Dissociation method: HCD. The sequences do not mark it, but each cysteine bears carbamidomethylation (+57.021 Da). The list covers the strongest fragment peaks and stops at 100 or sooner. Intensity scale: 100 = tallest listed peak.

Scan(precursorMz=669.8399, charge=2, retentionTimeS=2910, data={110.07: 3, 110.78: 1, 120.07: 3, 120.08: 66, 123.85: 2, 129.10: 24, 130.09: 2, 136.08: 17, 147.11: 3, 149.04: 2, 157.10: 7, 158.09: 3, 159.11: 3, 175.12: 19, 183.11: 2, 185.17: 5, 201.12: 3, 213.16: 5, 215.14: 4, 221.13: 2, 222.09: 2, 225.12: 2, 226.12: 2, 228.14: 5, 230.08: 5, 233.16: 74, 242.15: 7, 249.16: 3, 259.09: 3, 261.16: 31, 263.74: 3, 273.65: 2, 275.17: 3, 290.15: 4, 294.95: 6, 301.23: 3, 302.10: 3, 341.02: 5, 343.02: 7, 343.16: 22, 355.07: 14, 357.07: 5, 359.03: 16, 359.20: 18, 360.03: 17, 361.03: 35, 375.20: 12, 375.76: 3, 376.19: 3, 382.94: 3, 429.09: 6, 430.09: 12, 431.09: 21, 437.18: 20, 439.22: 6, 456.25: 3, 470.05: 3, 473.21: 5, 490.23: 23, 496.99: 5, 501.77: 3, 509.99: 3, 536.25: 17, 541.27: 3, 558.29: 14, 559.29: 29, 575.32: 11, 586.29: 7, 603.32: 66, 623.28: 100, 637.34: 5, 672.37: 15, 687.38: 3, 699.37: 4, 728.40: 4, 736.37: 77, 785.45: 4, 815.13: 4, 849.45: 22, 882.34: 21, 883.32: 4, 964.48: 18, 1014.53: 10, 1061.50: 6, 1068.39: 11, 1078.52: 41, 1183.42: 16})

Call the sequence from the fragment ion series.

For the precursor at m/z 669.8399 in charge state 2+, the neutral mass is 1337.665 Da.

y-ion series, C-terminus onward, starting at 19.018 (water plus a proton):
y1 175.12: +156.10 = R
y2 290.15: +115.03 = D
y3 437.18: +147.03 = M(+15.99)
y4 536.25: +99.07 = V
y5 623.28: +87.03 = S
y6 736.37: +113.09 = L/I
y7 849.45: +113.08 = L/I
y8 964.48: +115.03 = D
y9 1078.52: +114.04 = N
From the final y ion to the whole peptide (MH+): 260.15 = possibly F + L/I

Beginning at a proton (1.007), read the b ions from the N-terminus:
b2 261.16: +260.15 = possibly F + L/I
b3 375.20: +114.04 = N
b4 490.23: +115.03 = D

That gives <gap 260.15>NDLLSVM(ox)DR; these steps do not settle the rest. L stands for leucine or isoleucine, which have the same mass.

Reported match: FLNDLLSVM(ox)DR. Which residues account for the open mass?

Gap 260.15 -> FL (260.152)
Peptide mass: 1337.665 Da (calculated).

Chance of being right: 0.99
Peak labels:
imm F	120.08
y1-NH3	158.09
y1	175.12
int LS-H2O	183.11
int LS	201.12
int LN	228.14
int ND	230.08
a2	233.16
b2	261.16
y2	290.15
int LND	343.16
b3	375.20
y3	437.18
int LNDL	456.25
b4-NH3	473.21
b4	490.23
y4	536.25
b5-NH3	586.29
y5	623.28
y6-CH4SO	672.37
b6-NH3	699.37
y6	736.37
y7-CH4SO	785.45
y7	849.45
y8	964.48
y9-CH4SO	1014.53
y9-NH3	1061.50
y9	1078.52